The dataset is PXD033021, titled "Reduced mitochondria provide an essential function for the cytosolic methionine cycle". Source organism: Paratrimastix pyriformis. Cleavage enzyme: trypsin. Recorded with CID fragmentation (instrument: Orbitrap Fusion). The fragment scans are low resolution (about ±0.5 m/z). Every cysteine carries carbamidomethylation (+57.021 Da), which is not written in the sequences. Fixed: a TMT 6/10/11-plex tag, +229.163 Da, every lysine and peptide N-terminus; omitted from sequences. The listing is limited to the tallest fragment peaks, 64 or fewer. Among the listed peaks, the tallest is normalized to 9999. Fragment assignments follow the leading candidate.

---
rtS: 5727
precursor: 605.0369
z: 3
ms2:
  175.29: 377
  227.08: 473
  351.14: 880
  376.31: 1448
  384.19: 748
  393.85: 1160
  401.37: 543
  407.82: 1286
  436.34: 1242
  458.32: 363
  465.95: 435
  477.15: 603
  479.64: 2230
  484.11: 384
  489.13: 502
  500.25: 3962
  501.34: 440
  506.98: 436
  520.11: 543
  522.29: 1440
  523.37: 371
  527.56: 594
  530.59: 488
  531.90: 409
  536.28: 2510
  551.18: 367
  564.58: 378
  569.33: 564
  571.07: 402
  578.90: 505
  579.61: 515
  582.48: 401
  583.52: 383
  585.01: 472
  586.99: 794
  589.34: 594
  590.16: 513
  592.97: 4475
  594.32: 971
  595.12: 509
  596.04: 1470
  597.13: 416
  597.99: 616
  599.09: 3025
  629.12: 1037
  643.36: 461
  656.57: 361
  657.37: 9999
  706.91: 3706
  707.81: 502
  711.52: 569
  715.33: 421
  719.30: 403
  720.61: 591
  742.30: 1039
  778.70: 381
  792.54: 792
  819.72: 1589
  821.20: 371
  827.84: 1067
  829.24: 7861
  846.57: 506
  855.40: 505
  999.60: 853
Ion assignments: b2++ at 351.14, b3++ at 407.82, b4++ at 436.34, b5++ at 479.64, y4+ or y9++ at 500.25, b6++ at 536.28, b7++ at 592.97, prec-H2O+++ at 599.09, y5+ at 629.12, b8++ at 657.37, b9++ at 706.91, y6+ at 742.30, b11++ at 819.72, y7+ at 855.40, y9+ at 999.60
Interpretation: KNLGSILQ(deam)VPER
Confidence: high, 99%
Competing matches: none close
Elemental formula: C75[13C]8H143N19[15N]2O23; Calculated mass: 1812.0875 Da; Matched intensity: 52%; Bond coverage: 9 of 11; Species: Paratrimastix pyriformis; Precursor neutral mass: 1812.089 Da; Order not fixed by the main ion series: K1-N2, P10-E11